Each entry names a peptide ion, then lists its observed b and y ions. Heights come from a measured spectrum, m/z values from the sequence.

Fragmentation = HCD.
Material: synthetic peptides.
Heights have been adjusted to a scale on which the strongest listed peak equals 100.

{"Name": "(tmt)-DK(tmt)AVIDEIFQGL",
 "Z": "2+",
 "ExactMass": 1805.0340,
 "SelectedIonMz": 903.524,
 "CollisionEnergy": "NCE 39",
 "mz": [550.839, 615.361, 671.903, 1100.672, 1229.714, 345.197, 872.561, 773.492, 132.102, 702.455, 985.645, 189.123, 317.182, 1342.798, 731.429],
 "intensity": [100, 92, 16, 12, 10, 8, 8, 7, 6, 4, 3, 2, 2, 2, 1],
 "ann": ["b(6)++", "b(7)++", "b(8)++", "b(6)", "b(7)", "b(1)", "b(4)", "b(3)", "y(1)", "b(2)", "b(5)", "y(2)", "y(3)", "b(8)", "y(11)++"]}

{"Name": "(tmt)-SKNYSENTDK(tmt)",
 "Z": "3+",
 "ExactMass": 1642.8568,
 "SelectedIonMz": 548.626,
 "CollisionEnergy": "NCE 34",
 "mz": [559.340, 491.303, 376.276, 706.393, 592.350, 445.297, 722.403, 835.436, 922.468, 809.435, 938.478, 405.221, 469.743, 280.174, 361.705, 296.679],
 "intensity": [100, 95, 85, 65, 62, 58, 35, 25, 25, 22, 20, 10, 10, 8, 8, 5],
 "ann": ["b(3)", "y(2)", "y(1)", "y(4)", "y(3)", "b(2)", "b(4)", "y(5)", "y(6)", "b(5)", "b(6)", "b(5)++", "b(6)++", "b(3)++", "b(4)++", "y(3)++"]}

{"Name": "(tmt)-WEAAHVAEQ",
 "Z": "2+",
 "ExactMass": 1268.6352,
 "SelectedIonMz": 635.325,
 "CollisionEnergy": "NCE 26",
 "mz": [412.716, 562.290, 497.769, 462.250, 687.366, 824.425, 923.494, 994.531, 147.076, 347.156, 616.329, 276.119, 446.225, 583.283, 545.292, 1123.573, 416.250],
 "intensity": [100, 96, 63, 56, 42, 36, 20, 12, 11, 7, 6, 5, 5, 5, 4, 4, 1],
 "ann": ["b(5)++", "b(8)++", "b(7)++", "b(6)++", "b(4)", "b(5)", "b(6)", "b(7)", "y(1)", "y(3)", "b(3)", "y(2)", "y(4)", "y(5)", "b(2)", "b(8)", "b(1)"]}